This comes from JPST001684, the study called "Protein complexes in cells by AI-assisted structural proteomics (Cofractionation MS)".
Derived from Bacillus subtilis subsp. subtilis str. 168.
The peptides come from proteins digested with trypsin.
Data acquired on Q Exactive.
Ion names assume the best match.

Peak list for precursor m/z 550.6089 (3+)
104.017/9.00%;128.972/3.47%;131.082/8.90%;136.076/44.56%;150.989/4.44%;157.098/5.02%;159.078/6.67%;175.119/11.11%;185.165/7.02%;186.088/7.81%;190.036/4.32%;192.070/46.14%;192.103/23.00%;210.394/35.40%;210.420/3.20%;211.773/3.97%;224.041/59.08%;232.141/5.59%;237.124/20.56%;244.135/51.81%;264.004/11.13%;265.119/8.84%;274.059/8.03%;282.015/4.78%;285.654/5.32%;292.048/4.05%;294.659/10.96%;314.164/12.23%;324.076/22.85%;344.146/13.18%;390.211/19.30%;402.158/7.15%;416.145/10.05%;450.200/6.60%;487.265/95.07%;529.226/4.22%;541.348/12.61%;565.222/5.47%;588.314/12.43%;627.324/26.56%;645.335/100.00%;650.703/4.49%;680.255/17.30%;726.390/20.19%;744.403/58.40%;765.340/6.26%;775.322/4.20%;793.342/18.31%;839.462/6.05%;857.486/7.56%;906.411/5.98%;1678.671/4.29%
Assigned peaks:
y(1): 175.12
y(2): 232.14
y(4): 390.21
y(5): 487.27
y(5)^2: 244.14
y(6): 588.31
y(6)^2: 294.66
y(7): 645.34
y(8): 744.40
y(9): 857.49
b(2): 265.12
b(4): 450.20
b(5): 565.22
b(6): 680.26
b(7): 793.34
y(6)-H2O^2: 285.65
y(7)-H2O: 627.32
y(7)-H2O^2: 314.16
y(8)-H2O: 726.39
b(7)-H2O: 775.32
a(2): 237.12
a(7): 765.34
int(TG-CO): 131.08
int(VG): 157.10
int(TG): 159.08
int(GQ): 186.09
int(DDI): 344.15
int(GQDD): 416.15
imm Y: 136.08
First choice: YTGQDDIIVGTPSAGR
Assignment confidence: 99%
PTMs: none
Calculated mass: 1648.8057 Da
Precursor mass error: -0.5 ppm
Explained intensity: 68%
Bonds covered: 12 of 15
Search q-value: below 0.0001
Measured neutral mass: 1648.805 Da
Stretches of unproven order: Y1-T2, G3-Q4, S13-A14